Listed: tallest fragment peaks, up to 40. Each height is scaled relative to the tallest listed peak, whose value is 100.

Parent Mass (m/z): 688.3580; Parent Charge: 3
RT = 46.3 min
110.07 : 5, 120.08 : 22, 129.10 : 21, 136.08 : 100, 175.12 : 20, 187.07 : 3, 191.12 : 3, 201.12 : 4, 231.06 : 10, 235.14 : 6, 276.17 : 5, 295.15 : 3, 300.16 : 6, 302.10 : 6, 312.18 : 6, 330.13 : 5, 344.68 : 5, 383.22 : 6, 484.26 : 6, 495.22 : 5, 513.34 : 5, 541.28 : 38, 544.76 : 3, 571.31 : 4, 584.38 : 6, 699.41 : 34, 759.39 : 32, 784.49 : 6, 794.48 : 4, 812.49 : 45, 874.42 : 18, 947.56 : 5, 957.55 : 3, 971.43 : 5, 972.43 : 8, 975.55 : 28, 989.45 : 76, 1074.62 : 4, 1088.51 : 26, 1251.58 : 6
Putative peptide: KLASLADLYVN(+0.98)DAFGTAHR (confidence 99%)
PTMs: deamidation on N11
Formula: C92H143N25O29
Monoisotopic mass: 2062.0484 Da
Precursor mass error: +1.8 ppm
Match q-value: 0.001
Measured neutral mass: 2062.052 Da
Residues the ladder does not order: K1-L5
Explained peaks: 110.07 = H immonium, 120.08 = F immonium, 136.08 = Y immonium, 175.12 = y(1), 187.07 = internal AD, 201.12 = internal SL, 231.06 = internal N(+0.98)D, 295.15 = y(2)-NH3, 300.16 = internal LAD, 302.10 = internal N(+0.98)DA, 312.18 = y(2), 330.13 = internal VN(+0.98)D, 344.68 = y(6)++, 383.22 = y(3), 484.26 = y(4), 495.22 = y(9)++, 513.34 = b(5), 541.28 = y(5), 544.76 = y(10)++, 584.38 = b(6), 699.41 = b(7), 759.39 = y(7), 784.49 = a(8), 794.48 = b(8)-H2O, 812.49 = b(8), 874.42 = y(8), 947.56 = a(9), 957.55 = b(9)-H2O, 971.43 = y(9)-H2O, 972.43 = y(9)-NH3, 975.55 = b(9), 989.45 = y(9), 1074.62 = b(10), 1088.51 = y(10), 1251.58 = y(11)

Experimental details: Cleaved with trypsin. Peptides were fragmented with HCD.